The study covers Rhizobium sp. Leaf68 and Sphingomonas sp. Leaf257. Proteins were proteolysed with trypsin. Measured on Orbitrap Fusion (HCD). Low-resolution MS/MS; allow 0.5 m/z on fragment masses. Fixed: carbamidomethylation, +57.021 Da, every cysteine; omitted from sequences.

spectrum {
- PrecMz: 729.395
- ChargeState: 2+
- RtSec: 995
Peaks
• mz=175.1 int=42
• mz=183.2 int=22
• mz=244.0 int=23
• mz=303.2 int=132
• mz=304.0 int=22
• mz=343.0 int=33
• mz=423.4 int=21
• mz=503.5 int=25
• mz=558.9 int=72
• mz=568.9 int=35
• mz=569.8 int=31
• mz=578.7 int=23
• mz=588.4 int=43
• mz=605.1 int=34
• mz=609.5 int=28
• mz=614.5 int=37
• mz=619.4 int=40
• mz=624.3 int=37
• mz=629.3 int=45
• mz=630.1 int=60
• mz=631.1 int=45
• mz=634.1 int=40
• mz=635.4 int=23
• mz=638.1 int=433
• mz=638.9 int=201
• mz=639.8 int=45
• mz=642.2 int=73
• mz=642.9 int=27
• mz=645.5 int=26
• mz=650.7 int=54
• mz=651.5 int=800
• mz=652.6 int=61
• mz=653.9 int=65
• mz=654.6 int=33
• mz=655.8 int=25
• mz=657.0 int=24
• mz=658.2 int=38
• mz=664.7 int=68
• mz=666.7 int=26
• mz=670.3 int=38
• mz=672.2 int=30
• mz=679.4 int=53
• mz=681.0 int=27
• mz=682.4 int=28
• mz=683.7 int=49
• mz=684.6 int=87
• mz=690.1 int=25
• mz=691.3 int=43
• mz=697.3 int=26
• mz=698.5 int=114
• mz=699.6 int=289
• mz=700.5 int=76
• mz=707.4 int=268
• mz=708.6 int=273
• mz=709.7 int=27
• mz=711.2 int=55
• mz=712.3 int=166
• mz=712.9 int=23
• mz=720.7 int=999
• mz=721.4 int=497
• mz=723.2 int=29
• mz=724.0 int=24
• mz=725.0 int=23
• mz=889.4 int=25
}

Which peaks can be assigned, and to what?
720.7 -> parent-H2O++ | 651.5 -> y_11++ | 721.4 -> parent-NH3++ | 303.2 -> y_2 | 698.5 -> b_6 | 175.1 -> y_1 | 889.4 -> y_7 | 423.4 -> b_4-NH3

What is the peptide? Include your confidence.
RAVLEETRAEQR [0.90]